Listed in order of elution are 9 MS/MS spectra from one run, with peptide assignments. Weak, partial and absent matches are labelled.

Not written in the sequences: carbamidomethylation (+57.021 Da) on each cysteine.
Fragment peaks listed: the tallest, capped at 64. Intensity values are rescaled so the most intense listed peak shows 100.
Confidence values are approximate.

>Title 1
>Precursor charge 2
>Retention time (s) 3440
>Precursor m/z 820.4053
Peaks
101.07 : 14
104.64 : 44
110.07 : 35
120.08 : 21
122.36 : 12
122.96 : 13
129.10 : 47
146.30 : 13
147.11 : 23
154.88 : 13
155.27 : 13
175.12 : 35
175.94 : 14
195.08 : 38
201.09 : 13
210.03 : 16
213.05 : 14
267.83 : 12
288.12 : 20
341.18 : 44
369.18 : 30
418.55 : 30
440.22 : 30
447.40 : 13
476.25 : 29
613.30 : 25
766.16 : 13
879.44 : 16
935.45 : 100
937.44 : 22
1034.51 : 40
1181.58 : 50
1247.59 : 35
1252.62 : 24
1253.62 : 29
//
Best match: ETGVAFVGAGHHATER at M+1, 99%
Modified residues: none | Protein match: Dinuclear metal center protein, YbgI family (L490_4691, A0ABR4RNV6) | Order taken from the database: E1-G3, G8-H11, A13-E15
Ion assignments: 110.07: immonium H; 120.08: immonium F; 175.12: y1; 288.12: b3; 369.18: b4-H2O; 440.22: b5-H2O; 476.25: y4; 613.30: y5; 935.45: y9; 1034.51: y10; 1181.58: y11; 1252.62: y12

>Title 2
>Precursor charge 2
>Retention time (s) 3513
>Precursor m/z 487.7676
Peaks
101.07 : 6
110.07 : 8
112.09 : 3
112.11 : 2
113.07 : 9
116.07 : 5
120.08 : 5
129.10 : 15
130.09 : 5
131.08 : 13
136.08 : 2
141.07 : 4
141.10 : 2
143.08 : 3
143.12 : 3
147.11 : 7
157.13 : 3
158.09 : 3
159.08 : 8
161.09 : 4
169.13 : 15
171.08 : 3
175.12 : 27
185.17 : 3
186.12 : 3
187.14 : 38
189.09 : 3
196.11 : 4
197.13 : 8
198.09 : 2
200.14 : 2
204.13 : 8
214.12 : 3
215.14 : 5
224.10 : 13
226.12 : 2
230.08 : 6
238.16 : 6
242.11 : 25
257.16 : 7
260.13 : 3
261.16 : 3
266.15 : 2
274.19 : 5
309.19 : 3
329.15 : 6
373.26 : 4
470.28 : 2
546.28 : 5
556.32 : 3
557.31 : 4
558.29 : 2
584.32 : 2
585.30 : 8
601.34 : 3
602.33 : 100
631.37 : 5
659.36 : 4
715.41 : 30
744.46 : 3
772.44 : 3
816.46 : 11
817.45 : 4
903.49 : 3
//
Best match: ASTIN[Deamidated]NVVR, 70% or ASTINN[Deamidated]VVR, 25%
The fragments leave the site open.
Protein match: ATP synthase subunit alpha (atpA, Q7WEM7)
Ion assignments, taking the likeliest candidate: 112.09: immonium R-NH3; 131.08: a2; 141.07: b2-H2O; 158.09: y1-NH3; 159.08: b2; 161.09: internal-ST-CO; 171.08: internal-ST-H2O; 175.12: y1; 186.12: internal-NV-CO; 187.14: internal-TI-CO; 189.09: internal-ST; 197.13: internal-TI-H2O; 214.12: internal-NV; 215.14: internal-TI; 230.08: internal-N[Deamidated]N; 242.11: b3-H2O; 257.16: y2-NH3; 260.13: b3; 274.19: y2; 329.15: internal-N[Deamidated]NV; 373.26: y3; 470.28: y4-NH3; 585.30: y5-NH3; 602.33: y5; 715.41: y6; 816.46: y7; 903.49: y8

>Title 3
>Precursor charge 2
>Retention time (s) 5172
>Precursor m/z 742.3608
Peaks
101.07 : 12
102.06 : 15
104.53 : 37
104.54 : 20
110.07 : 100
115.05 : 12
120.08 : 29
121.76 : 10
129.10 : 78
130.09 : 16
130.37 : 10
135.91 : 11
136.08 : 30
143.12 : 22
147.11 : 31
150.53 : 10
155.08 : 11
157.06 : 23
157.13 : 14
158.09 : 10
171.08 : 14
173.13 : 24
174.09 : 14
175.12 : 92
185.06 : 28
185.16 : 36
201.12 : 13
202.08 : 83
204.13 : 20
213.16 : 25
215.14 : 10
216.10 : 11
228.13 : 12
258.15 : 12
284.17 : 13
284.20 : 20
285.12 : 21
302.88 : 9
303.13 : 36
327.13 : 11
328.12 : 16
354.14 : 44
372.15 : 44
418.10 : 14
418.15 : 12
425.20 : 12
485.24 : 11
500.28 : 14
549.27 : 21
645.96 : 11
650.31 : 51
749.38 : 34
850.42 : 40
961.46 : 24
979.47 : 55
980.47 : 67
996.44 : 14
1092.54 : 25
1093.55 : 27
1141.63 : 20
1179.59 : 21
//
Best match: SNTSIETVTSTADR at M+2, 99%
Modified residues: none | Protein match: Protein translocase subunit SecE (secE, A0ABR4RG14) | Order taken from the database: S1-N2, S10-D13
Ion assignments: 102.06: immonium E; 158.09: y1-NH3; 174.09: a2; 175.12: y1; 185.06: b2-NH3; 202.08: b2; 285.12: b3-H2O; 303.13: b3; 372.15: b4-H2O; 485.24: b5-H2O; 549.27: y5; 650.31: y6; 749.38: y7; 850.42: y8; 961.46: y9-H2O; 979.47: y9; 980.47: y9 13C; 1092.54: y10; 1093.55: y10 13C; 1179.59: y11

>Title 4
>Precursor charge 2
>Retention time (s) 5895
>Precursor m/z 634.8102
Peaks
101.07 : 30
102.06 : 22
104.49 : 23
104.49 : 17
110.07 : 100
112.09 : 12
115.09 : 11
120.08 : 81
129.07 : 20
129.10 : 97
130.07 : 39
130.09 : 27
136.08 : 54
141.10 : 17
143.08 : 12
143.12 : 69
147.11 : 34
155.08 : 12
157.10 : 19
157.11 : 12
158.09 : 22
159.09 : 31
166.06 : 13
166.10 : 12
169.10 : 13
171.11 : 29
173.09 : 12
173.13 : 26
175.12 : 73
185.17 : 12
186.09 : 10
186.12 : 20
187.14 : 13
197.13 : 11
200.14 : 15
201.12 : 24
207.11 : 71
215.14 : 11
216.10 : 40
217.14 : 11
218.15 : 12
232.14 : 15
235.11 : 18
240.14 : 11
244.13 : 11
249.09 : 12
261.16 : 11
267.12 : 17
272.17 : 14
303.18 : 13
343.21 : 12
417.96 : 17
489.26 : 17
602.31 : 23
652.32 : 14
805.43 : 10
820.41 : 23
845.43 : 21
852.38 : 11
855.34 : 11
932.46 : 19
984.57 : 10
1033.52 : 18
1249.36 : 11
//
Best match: SFTSGSVCVAPR at M+1, 99%
Modified residues: only the fixed ones | Protein match: Dihydrodipicolinate synthetase domain protein (L490_1791, A0ABR4RDG0) | Order taken from the database: S1-F2, G5-V7, C8-V9
Ion assignments: 112.09: immonium R-NH3; 120.08: immonium F; 157.11: y1-H2O; 158.09: y1-NH3; 175.12: y1; 207.11: a2; 235.11: b2; 244.13: internal-GSV; 272.17: y2; 343.21: y3; 602.31: y5; 845.43: y8; 932.46: y9; 1033.52: y10

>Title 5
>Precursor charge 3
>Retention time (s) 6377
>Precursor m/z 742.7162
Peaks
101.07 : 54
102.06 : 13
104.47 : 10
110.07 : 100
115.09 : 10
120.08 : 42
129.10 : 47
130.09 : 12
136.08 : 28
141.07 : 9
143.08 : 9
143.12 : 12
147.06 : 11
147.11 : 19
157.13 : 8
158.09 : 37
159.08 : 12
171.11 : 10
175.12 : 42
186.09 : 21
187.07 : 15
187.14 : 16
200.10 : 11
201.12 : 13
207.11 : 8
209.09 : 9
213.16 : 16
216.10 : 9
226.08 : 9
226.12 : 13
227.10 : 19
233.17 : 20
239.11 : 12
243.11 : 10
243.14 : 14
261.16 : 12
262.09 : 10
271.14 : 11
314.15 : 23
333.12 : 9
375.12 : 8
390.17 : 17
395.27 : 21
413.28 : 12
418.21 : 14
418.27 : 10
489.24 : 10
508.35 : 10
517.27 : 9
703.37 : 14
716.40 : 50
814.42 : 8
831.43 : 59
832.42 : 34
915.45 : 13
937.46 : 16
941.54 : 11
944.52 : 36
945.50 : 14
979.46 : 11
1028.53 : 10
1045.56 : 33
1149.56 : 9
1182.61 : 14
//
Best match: NAQNKPEYVHTLN[Deamidated]GSGLAVGR, 90%
Modified residues: deamidation on N13 | Mass error: +3.5 ppm | Protein match: Serine--tRNA ligase (serS, Q7WCM7) | Order taken from the database: N1-A2, N4-V9, G14-G20
Ion assignments: 101.07: immonium Q; 102.06: immonium E; 110.07: immonium H; 136.08: immonium Y; 158.09: a2; 175.12: y1; 186.09: b2; 314.15: b3; 390.17: internal-PEY; 489.24: internal-PEYV; 716.40: y8; 831.43: y9; 944.52: y10; 1028.53: y11-NH3; 1045.56: y11; 1182.61: y12

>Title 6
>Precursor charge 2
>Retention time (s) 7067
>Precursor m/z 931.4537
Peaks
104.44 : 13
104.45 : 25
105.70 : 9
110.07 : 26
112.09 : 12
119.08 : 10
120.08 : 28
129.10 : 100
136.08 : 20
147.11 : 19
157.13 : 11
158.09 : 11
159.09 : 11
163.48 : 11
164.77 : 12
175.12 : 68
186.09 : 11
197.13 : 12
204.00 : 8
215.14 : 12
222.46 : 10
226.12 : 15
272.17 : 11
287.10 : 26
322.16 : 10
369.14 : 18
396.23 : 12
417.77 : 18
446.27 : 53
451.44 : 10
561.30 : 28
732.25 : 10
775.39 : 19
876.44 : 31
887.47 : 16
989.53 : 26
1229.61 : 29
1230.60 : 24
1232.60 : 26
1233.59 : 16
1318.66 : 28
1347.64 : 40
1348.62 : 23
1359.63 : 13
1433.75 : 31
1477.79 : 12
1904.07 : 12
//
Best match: NN[Deamidated]GVKDNELTVDDSALR at M+1, 85% or N[Deamidated]NGVKDNELTVDDSALR at M+1, 5%
Modified residues: deamidation on N2 | Protein match: Lon protease (lon_2, A0ABR4R9Y2) | Order taken from the database: N1-G3, V4-K5, N7-E8, V11-D12, S14-L16
Ion assignments, taking the likeliest candidate: 112.09: immonium R-NH3; 158.09: y1-NH3; 175.12: y1; 287.10: b3; 369.14: b4-NH3; 446.27: y4; 561.30: y5; 775.39: y7; 876.44: y8; 989.53: y9; 1232.60: y11; 1347.64: y12

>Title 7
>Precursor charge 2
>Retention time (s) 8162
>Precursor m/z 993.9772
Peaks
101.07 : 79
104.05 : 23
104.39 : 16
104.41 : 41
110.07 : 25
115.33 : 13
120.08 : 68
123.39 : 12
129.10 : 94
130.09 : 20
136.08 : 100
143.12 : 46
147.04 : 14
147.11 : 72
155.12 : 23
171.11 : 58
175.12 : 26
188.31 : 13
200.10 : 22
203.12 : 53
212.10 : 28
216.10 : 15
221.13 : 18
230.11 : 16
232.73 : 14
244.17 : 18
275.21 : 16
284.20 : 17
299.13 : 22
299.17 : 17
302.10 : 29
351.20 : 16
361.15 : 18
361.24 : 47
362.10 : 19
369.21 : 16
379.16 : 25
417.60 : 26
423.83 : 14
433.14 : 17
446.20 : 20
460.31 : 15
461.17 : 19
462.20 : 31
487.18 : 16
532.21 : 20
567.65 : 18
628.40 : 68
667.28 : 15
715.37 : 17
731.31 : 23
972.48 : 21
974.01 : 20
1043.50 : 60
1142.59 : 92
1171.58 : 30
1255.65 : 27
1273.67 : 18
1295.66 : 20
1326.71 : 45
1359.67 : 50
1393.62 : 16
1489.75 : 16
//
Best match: VMDDAQAIVAQEGGYYKK at M+1, 80% or VMDDAQ[Deamidated]AIVAQEGGYYKK, 10%
Either deamidation, or the instrument picked a heavier isotope.
Protein match: NMT1/THI5-like protein (L490_2849, A0ABR4RBE6)
Ion assignments, taking the likeliest candidate: 101.07: immonium Q; 104.05: immonium M; 129.10: y1-H2O; 130.09: y1-NH3; 136.08: immonium Y; 147.11: y1; 203.12: a2; 275.21: y2; 284.20: internal-AIV; 302.10: internal-DDA; 362.10: internal-MDD; 433.14: internal-MDDA; 461.17: b4; 532.21: b5; 715.37: y6; 731.31: b7; 972.48: y8; 1043.50: y9; 1142.59: y10; 1255.65: y11; 1326.71: y12

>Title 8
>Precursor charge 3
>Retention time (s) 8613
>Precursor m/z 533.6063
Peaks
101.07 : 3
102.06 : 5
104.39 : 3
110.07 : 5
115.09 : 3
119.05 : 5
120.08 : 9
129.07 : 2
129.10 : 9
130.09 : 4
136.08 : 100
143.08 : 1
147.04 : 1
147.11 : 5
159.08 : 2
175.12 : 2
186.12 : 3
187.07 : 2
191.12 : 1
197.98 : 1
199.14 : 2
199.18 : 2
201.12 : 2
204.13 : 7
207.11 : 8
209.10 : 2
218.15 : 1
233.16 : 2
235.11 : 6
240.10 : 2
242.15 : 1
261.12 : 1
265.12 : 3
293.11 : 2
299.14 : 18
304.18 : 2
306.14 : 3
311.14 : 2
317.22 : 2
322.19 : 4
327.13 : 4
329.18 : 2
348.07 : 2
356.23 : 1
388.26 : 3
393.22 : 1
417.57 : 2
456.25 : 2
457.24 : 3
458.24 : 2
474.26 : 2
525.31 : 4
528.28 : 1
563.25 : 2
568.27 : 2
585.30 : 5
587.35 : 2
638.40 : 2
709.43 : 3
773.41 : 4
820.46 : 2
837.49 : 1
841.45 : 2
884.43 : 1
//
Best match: YYAAYEQAIHAIGK at M+1, 99%
Modified residues: none | Protein match: Bifunctional protein PutA (L490_1821, A0ABR4RCS8) | Order taken from the database: A3-E6
Ion assignments: 101.07: immonium Q; 102.06: immonium E; 110.07: immonium H; 115.09: internal-AA-CO; 129.10: y1-H2O; 130.09: y1-NH3; 136.08: immonium Y; 143.08: internal-AA; 147.11: y1; 186.12: y2-H2O; 204.13: y2; 207.11: internal-YA-CO; 209.10: internal-HA; 235.11: internal-YA; 242.15: internal-AIG; 265.12: internal-YE-CO; 293.11: internal-YE; 299.14: a2; 306.14: internal-YAA; 317.22: y3; 322.19: internal-AIH; 327.13: b2; 388.26: y4; 393.22: internal-AIHA; 525.31: y5; 638.40: y6; 709.43: y7; 820.46: y8-NH3; 837.49: y8

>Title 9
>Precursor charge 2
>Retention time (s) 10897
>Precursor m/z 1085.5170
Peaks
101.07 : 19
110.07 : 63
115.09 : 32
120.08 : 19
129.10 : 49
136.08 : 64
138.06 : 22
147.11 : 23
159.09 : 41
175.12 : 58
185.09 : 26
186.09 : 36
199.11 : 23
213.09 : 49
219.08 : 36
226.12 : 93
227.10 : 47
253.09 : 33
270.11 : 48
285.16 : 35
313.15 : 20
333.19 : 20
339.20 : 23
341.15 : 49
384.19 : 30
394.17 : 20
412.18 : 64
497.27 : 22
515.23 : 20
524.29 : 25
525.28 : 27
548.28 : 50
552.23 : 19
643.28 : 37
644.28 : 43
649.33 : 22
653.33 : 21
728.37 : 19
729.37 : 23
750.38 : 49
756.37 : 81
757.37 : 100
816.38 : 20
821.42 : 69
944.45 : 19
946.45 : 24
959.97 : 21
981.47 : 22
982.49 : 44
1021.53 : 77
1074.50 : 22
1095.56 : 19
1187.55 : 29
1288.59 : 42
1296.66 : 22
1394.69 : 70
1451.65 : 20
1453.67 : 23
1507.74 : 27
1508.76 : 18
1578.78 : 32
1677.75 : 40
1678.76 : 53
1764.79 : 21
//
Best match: YSPDGAAICNVSIATTSQWK at M+1, 99%
Modified residues: only the fixed ones | Protein match: Single-stranded DNA-binding protein (ssb, P66847) | Order taken from the database: Y1-S2, P3-A6, C9-V11, S12-I13, S17-Q18
Ion assignments: 101.07: immonium Q; 129.10: y1-H2O; 136.08: immonium Y; 147.11: y1; 159.09: immonium W; 270.11: internal-PDG; 333.19: y2; 341.15: internal-PDGA; 412.18: internal-PDGAA; 548.28: y4; 649.33: y5; 750.38: y6; 821.42: y7; 959.97: y18++; 1021.53: y9; 1394.69: y12; 1507.74: y13; 1578.78: y14

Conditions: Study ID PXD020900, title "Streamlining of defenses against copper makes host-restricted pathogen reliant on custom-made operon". This one is from Bordetella bronchiseptica. Sample details: material: cells; medium: Stainer-Scholte medium. Proteins were cut into peptides with trypsin. Source instrument: Q Exactive.